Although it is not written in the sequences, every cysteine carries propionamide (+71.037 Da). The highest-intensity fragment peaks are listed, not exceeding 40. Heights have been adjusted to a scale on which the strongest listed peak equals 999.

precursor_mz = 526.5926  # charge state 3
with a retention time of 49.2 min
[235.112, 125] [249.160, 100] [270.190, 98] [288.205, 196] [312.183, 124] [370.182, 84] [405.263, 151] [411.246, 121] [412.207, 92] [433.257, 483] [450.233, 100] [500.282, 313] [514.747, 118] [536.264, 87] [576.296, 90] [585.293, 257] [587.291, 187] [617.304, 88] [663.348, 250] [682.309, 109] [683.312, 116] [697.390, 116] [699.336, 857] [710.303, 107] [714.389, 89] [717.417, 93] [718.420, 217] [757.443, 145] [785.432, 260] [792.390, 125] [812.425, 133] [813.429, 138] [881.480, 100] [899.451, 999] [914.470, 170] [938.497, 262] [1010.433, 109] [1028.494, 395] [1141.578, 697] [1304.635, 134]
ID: AMAYLESINCVHR
Estimated probability: 99%
PTMs: only the fixed ones
Chemical formula: C67H108N20O20S2
Theoretical neutral mass: 1576.7490 Da
Cleavages seen: 8 of 12
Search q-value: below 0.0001
Species: Homo sapiens
Stretches of unproven order: A1-A3, V11-R13
Fragment annotation:
[235.112, 125] [unassigned] [249.160, 100] [unassigned] [270.190, 98] [unassigned] [288.205, 196] [unassigned] [312.183, 124] [unassigned] [370.182, 84] [unassigned] [405.263, 151] [unassigned] [411.246, 121] [y3] [412.207, 92] [unassigned] [433.257, 483] [unassigned] [450.233, 100] [y7^2] [500.282, 313] [unassigned] [514.747, 118] [y8^2] [536.264, 87] [unassigned] [576.296, 90] [unassigned] [585.293, 257] [y4] [587.291, 187] [unassigned] [617.304, 88] [unassigned] [663.348, 250] [unassigned] [682.309, 109] [y5-NH3] [683.312, 116] [unassigned] [697.390, 116] [unassigned] [699.336, 857] [y5] [710.303, 107] [unassigned] [714.389, 89] [unassigned] [717.417, 93] [unassigned] [718.420, 217] [unassigned] [757.443, 145] [unassigned] [785.432, 260] [unassigned] [792.390, 125] [unassigned] [812.425, 133] [y6] [813.429, 138] [y6 iso1] [881.480, 100] [unassigned] [899.451, 999] [y7] [914.470, 170] [unassigned] [938.497, 262] [unassigned] [1010.433, 109] [unassigned] [1028.494, 395] [y8] [1141.578, 697] [y9] [1304.635, 134] [y10]

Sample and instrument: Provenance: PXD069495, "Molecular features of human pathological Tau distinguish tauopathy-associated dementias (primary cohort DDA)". This sample is of Homo sapiens origin. Experimental condition: material: cerebral cortex; clinical group: chronic traumatic encephalopathy; extract: sarkosyl-insoluble fraction. The digesting enzyme was trypsin. Source instrument: timsTOF Pro.